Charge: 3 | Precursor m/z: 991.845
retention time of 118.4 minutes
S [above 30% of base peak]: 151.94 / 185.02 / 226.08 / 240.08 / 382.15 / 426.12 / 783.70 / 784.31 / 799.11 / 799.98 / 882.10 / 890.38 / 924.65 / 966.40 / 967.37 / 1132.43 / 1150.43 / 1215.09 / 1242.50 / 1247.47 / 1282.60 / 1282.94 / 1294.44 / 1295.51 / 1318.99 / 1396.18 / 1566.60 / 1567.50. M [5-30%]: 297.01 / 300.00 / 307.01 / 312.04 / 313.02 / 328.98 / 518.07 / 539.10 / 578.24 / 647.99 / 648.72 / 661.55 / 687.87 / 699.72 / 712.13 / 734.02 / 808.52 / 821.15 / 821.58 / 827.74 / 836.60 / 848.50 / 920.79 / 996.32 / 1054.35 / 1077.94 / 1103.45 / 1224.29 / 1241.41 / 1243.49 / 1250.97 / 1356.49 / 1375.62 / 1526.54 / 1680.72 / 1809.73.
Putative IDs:
* LAGPAAEGTVVSLAGLPLDQM(+15.99)PGGSTYEKK	90%
Modified residues: oxidation on M21
Calculated monoisotopic mass: 2972.5165 Da
Intensity explained: 26%
Backbone bonds with an ion: 9 of 29
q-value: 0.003
Protein match: ABC-type transporter, periplasmic component: HAAT family (H16_A3630, Q0K5N4)
Labelled peaks: 185.02 [b2], 382.15 [a5], 647.99 [b15++], 783.70 [y14++], 966.40 [y9 or b11], 1054.35 [y20++], 1103.45 [y21++], 1241.41 [y11], 1247.47 [y24++], 1282.94 [y25++], 1356.49 [y12], 1566.60 [y14], 1567.50 [y14 13C]

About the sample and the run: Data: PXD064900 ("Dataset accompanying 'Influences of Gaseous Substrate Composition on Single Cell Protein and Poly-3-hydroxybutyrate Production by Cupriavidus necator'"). Source organism: Cupriavidus necator H16. Cell lysis and trypsin digestion by pressure cycling; nanoLC 240 min on Ultimate 3000 with Orbitrap Fusion Lumos, data-dependent OT-IT acquisition; label-free quantification in Proteome Discoverer. Sample details: strain: H16 (ATCC 17699); material: cell pellet; medium: defined minimal medium DSM 55 modified. Enzyme: trypsin. Acquisition instrument: Orbitrap Fusion Lumos. Expect fragment mass errors of up to 0.5 m/z.